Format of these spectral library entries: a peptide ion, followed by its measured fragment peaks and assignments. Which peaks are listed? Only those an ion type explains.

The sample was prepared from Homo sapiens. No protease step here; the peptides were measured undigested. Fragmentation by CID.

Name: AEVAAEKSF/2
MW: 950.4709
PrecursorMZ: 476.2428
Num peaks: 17
166.087 14 y1
173.092 17 a2
201.087 50 b2
253.118 19 y2
300.156 35 b3
343.198 7 a4
371.193 23 b4
376.203 29 y7(2+)
381.213 17 y3
442.230 18 b5
510.256 34 y4
571.272 18 b6
581.294 69 y5
652.331 100 y6
699.369 24 b7
751.400 84 y7
786.401 38 b8
Est. probability: 99%